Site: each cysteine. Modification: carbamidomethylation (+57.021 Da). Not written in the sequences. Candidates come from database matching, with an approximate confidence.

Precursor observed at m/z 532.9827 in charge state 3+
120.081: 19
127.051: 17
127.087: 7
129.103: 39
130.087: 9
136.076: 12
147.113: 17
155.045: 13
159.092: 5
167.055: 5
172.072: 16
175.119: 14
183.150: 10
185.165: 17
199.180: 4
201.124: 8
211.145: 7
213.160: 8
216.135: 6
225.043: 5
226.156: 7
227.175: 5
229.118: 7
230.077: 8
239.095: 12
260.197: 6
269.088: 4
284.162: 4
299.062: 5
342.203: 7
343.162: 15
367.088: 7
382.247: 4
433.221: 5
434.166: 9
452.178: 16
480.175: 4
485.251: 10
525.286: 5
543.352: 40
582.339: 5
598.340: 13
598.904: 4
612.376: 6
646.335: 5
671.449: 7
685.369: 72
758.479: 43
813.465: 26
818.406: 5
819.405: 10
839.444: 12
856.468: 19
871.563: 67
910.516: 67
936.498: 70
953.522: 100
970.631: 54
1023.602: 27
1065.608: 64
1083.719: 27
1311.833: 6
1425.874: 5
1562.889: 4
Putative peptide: GNNDLLVLSKPSVIK
Probability: 99%
Mods: none
Calculated mass: 1595.9247 Da
Bond coverage: 11 of 14
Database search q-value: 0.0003
Neutral mass: 1595.926 Da
Order taken from the database: G1-N2, P11-V13
Fragment assignments:
| m/z | ion |
|---|---|
| 129.10 | y1-H2O |
| 130.09 | y1-NH3 |
| 147.11 | y1 |
| 155.05 | b2-NH3 |
| 172.07 | b2 |
| 260.20 | y2 |
| 269.09 | b3-NH3 |
| 284.16 | int(PSV) |
| 342.20 | int(DLL) |
| 343.16 | int(NDL) |
| 543.35 | y5 |
| 598.90 | y11²⁺ |
| 671.45 | y6 |
| 758.48 | y7 |
| 871.56 | y8 |
| 970.63 | y9 |
| 1083.72 | y10 |
| 1311.83 | y12 |
| 1425.87 | y13 |

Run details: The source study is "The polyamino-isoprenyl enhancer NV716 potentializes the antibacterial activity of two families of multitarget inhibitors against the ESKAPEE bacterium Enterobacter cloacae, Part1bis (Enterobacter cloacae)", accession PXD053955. This one is from Enterobacter cloacae. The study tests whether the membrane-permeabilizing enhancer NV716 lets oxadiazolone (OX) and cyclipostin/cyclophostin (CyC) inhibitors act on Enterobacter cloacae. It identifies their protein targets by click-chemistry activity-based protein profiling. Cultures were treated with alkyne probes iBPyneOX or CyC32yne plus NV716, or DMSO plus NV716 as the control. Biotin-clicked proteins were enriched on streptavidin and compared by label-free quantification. Recorded for this sample: strain: ATCC 23355; material: cell lysate; extract: streptavidin enrichment of click-labelled proteins. Proteolysis was carried out with trypsin. Instrument for these spectra: Q Exactive Plus. Fragment peaks have been charge-reduced to 1+ wherever their charge could be determined.